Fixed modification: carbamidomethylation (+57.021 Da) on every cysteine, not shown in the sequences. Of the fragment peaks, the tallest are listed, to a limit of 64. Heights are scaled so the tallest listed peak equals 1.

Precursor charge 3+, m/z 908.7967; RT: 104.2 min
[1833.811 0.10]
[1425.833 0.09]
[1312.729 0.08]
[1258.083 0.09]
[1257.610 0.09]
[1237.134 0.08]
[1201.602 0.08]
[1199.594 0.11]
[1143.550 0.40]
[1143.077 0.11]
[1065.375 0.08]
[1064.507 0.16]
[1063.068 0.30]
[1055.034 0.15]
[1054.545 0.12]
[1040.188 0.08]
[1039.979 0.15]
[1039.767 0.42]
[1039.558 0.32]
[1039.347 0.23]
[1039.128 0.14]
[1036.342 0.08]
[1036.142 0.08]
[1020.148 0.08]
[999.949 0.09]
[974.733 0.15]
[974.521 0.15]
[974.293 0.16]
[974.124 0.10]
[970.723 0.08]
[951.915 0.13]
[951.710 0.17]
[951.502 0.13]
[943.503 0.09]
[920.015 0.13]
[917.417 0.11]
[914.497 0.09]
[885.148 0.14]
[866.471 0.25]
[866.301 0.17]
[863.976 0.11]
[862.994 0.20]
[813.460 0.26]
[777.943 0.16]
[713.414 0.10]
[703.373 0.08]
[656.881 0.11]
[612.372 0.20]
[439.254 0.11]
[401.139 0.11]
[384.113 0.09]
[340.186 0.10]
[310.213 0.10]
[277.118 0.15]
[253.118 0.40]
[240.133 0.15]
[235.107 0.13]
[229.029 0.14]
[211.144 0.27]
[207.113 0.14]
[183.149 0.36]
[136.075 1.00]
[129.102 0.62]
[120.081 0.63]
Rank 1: KQEIIKTTEQLIEAVNNGDFEAYA
Certainty: good
Lower-ranked matches: none close
PTMs: none
Formula: C120H190N30O42
Precursor mass error: +1.1 ppm
Cleavages seen: 9 of 23
Source protein: Calcium/calmodulin-dependent protein kinase type II subunit beta (CAMK2B, Q13554)
Position in protein: 535-558
Precursor neutral mass: 2723.368 Da
Order not shown by the fragments: K1-I5, K6-L11, N17-D19, F20-A22, Y23-A24
Explained peaks: 120.08 b2-H2O 2+, 136.08 immonium Y, 235.11 y2-H2O, 240.13 b2-NH3, 253.12 y2, 401.14 NNGD internal, 612.37 b5, 656.88 b11 2+, 713.41 b12 2+, 777.94 b13 2+, 813.46 b14 2+, 862.99 b15 2+, 920.02 b16 2+, 1054.55 b19-NH3 2+, 1063.07 b19 2+, 1312.73 b11, 1425.83 b12

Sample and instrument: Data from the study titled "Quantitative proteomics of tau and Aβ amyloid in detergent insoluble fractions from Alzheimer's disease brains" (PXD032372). organism=Homo sapiens. The sample: material: frontal cortex; clinical group: Alzheimer's disease. Peptides were produced with Lys-N as the protease. Data were collected with HCD fragmentation on Orbitrap Eclipse.